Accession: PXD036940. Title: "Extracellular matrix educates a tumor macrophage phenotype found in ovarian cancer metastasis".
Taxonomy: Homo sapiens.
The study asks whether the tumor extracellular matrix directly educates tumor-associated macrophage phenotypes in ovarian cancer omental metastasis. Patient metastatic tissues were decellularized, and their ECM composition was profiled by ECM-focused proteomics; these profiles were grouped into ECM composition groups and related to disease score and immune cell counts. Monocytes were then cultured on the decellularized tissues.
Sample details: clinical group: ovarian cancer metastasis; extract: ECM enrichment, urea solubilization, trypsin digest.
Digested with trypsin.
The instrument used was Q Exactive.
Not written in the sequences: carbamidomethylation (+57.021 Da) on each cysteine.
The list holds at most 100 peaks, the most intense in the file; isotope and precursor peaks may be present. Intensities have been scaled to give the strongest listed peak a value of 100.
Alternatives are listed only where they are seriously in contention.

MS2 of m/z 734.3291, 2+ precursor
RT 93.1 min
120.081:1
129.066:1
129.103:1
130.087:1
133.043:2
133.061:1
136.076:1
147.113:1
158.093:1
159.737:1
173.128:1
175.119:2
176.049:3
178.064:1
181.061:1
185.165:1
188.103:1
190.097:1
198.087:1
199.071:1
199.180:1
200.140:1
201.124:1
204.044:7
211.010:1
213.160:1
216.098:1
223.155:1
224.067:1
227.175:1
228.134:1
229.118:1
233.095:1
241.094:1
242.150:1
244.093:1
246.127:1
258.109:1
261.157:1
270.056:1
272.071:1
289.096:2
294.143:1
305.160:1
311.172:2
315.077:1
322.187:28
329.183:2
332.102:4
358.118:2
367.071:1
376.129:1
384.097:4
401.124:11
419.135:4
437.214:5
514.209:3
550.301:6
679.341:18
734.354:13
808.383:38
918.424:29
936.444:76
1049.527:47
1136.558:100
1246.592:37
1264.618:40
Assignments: 175.119 [y1 +R], 322.187 [y2 +F], 437.214 [y3 +D], 550.301 [y4 +L], 679.341 [y5 +E], 808.383 [y6 +E], 936.444 [y7 +Q], 1049.527 [y8 +L], 1136.558 [y9 +S], 1264.618 [y10 +Q], 204.044 [b1 +[Carbamyl]-C], 332.102 [b2 +Q], 419.135 [b3 +S], 158.093 [y1-17], 305.160 [y2-17], 918.424 [y7-18], 315.077 [b2-17], 401.124 [b3-18], 514.209 [b4-18], 176.049 [a1], 173.128 [internal SL-28], 188.103 [internal QS-28], 198.087 [internal QS-18], 201.124 [internal SL], 216.098 [internal QS], 229.118 [internal LD], 242.150 [internal LQ], 258.109 [internal QE], 311.172 [internal QSL-18], 329.183 [internal QSL], 120.081 [imm(F)], 133.043 [imm(C(cam))]
Proposed peptides:
  [Carbamyl]-CQSLQEELDFR, 0.90
Molecular formula: C60H94N18O23S; Precursor mass error: -1.6 ppm; Bond coverage: 10 of 10; From protein: Lamin-B2 (LMNB2, Q03252); Location: 212-222; Protein's organism: Homo sapiens; Precursor neutral mass: 1466.644 Da; Stretches of unproven order: none